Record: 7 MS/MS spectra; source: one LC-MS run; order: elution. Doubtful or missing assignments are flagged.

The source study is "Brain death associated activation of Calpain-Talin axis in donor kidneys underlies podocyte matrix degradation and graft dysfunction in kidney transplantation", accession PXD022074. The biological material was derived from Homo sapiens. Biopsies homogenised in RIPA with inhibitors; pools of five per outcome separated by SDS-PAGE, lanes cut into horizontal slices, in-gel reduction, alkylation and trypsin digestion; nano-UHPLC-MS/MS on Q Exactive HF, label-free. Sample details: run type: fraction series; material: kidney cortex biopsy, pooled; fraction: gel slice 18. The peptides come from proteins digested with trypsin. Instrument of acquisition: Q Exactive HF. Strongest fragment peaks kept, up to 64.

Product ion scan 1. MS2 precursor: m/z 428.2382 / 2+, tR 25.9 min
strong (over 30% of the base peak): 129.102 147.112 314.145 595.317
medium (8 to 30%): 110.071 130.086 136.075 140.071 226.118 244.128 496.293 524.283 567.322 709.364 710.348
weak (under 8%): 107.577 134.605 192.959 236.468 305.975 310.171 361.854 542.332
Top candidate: [Acetyl]-RDPLANK
Reliability: 80%
Assignments: 129.102 y1-H2O | 595.317 b5 | 147.112 y1 | 314.145 b2 | 130.086 y1-NH3 | 524.283 b4 | 244.128 y2-NH3 | 567.322 a5 | 709.364 b6 | 542.332 y5

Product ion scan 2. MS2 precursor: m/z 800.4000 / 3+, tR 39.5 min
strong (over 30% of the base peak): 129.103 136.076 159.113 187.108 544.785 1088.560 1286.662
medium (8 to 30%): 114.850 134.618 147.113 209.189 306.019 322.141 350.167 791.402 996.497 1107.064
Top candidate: SVYGTAEFKEPTPSLTASRGDGK picked at isotope +1
Reliability: 90%
Assignments: 159.113 a2 | 136.076 Imm-Y | 1088.560 y11 | 544.785 y11++ | 187.108 b2 | 1286.662 y13 | 129.103 y1-H2O | 791.402 y8 | 350.167 b3 | 147.113 y1 | 996.497 y19++ | 322.141 internal YGT

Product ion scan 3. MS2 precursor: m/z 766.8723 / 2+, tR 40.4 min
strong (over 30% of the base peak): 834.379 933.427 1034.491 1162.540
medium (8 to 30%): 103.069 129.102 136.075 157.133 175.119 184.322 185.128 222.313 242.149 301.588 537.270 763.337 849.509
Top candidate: no confident match

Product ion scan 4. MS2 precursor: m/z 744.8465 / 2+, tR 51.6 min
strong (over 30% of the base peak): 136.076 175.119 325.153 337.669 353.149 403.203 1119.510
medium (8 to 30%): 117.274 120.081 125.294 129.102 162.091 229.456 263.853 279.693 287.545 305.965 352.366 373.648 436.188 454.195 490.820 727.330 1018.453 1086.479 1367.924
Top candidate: [Delta:H(2)C(2)]-YYTVFDRDNNR
Reliability: 85%
Assignments: 325.153 a2 | 403.203 y3 | 175.119 y1 | 353.149 b2 | 1119.510 y9-NH3 | 337.669 y5++ | 136.076 Imm-Y | 1086.479 b8 | 162.091 a1 | 454.195 b3 | 436.188 b3-H2O | 120.081 Imm-F

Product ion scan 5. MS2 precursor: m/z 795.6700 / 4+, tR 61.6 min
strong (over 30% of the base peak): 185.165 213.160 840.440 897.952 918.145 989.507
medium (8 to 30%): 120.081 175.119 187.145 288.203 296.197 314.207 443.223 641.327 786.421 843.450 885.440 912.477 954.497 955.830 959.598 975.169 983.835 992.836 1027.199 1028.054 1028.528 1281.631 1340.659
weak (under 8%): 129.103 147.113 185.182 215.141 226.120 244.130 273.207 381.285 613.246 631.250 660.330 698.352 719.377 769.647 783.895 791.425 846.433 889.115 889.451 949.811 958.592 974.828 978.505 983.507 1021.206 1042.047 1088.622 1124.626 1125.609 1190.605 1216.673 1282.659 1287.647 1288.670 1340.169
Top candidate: VLTLSER[Deamidated]PLDFLDLERPPTTPQNEEIR
Reliability: 45%
Next best: VLTLSERPLDFLDLERPPTTPQNEEIR picked at isotope +1 40%
The 1 Da shift has two readings: isotope or deamidation.
Assignments for the first candidate: 185.165 a2 | 213.160 b2 | 897.952 y15++ | 840.440 y14++ | 288.203 y2 | 187.145 internal LT-CO | 1281.631 y11 | 314.207 b3 | 120.081 Imm-F | 296.197 b3-H2O | 641.327 y11++ | 885.440 y7 | 954.497 y16++ | 443.223 y7++ | 175.119 y1 | 215.141 internal LT | 846.433 y21+++ | 889.451 y22+++ | 1190.605 y20++ | 719.377 y12++ | 226.120 internal PQ | 783.895 y13++ | 1125.609 b10 | 660.330 y5

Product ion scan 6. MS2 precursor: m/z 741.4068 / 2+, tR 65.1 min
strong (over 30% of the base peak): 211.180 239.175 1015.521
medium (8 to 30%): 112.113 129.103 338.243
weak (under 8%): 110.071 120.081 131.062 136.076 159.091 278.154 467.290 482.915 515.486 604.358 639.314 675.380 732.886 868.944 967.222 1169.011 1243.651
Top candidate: [Delta:H(2)C(2)]-VLVEPDAGAGVAVMK
Reliability: 35%
Assignments: 239.175 b2 | 211.180 a2 | 1015.521 y11 | 338.243 b3 | 129.103 y1-H2O | 278.154 y2 | 675.380 y7 | 1243.651 y13 | 604.358 y6 | 467.290 b4 | 732.886 precursor-NH3++

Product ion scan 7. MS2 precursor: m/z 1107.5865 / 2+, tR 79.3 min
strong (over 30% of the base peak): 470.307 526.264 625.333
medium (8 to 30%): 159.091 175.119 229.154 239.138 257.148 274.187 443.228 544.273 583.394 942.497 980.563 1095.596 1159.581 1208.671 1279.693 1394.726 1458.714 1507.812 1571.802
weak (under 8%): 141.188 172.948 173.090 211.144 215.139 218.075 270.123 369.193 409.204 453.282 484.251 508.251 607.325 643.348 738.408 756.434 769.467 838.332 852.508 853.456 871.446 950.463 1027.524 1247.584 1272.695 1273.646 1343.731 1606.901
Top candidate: [Acetyl]-TLWTVLDAIDQM[Oxidation]WLPVVR
Reliability: 90%
Assignments: 470.307 y4 | 526.264 b4-H2O | 625.333 b5-H2O | 257.148 b2 | 159.091 Imm-W | 175.119 y1 | 229.154 a2 | 239.138 b2-H2O | 1095.596 y9-CH4SO | 544.273 b4 | 443.228 b3 | 583.394 y5 | 1159.581 y9 | 980.563 y8-CH4SO | 1458.714 y12 | 1571.802 y13 | 942.497 b8 | 1208.671 y10-CH4SO | 274.187 y2 | 769.467 y6 | 643.348 b5 | 1272.695 y10 | 453.282 y4-NH3 | 1343.731 y11 | 871.446 b7 | 852.508 y7-CH4SO | 211.144 internal LP | 1606.901 y14-CH4SO | 1027.524 y8-NH3 | 853.456 b7-H2O | 756.434 b6 | 738.408 b6-H2O